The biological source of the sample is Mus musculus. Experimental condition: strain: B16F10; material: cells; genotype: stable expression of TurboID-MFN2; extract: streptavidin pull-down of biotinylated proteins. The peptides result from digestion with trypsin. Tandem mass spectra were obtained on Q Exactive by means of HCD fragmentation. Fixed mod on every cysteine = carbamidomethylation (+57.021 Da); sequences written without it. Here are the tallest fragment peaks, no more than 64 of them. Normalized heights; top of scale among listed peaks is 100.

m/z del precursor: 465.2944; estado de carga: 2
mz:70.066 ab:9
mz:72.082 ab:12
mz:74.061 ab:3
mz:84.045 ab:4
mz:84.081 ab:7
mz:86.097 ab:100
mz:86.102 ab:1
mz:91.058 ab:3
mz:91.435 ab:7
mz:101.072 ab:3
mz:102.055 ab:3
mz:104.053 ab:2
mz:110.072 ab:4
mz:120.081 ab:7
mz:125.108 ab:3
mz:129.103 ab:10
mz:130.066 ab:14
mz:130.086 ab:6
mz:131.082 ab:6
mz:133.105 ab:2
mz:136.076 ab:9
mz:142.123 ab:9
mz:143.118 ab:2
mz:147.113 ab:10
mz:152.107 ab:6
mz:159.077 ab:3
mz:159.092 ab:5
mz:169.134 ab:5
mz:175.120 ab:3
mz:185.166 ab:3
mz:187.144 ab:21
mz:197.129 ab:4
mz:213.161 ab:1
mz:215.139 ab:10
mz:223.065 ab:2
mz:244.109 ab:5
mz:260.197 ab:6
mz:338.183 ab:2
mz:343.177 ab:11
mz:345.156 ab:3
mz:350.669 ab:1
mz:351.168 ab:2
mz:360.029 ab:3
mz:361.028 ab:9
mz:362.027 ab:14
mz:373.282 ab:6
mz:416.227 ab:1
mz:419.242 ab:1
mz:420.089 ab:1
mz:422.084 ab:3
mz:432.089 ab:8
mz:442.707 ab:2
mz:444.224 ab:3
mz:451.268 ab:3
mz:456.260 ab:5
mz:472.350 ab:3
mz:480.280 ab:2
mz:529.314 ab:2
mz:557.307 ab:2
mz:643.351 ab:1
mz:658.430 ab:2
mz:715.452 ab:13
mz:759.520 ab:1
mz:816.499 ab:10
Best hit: LTGWVLLK
Conf.: 99%
Matched intensity: 64% | Bonds covered: 7 of 7 | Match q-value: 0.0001 | Taxon: Mus musculus
Fragment ions: 72.082 = Imm-V | 74.061 = Imm-T | 84.081 = Imm-K-NH3 | 86.097 = Imm-L/I | 129.103 = y1-H2O | 130.086 = y1-NH3 | 131.082 = int(TG-CO) | 147.113 = y1 | 159.077 = int(TG) | 159.092 = Imm-W | 185.166 = int(VL-CO) | 187.144 = a2 | 197.129 = b2-H2O | 213.161 = int(VL) | 215.139 = b2 | 244.109 = int(GW) | 260.197 = y2 | 343.177 = int(GWV) | 345.156 = int(TGW) | 373.282 = y3 | 444.224 = int(TGWV) | 456.260 = int(GWVL) | 472.350 = y4 | 529.314 = a5 | 557.307 = b5 | 658.430 = y5 | 715.452 = y6 | 816.499 = y7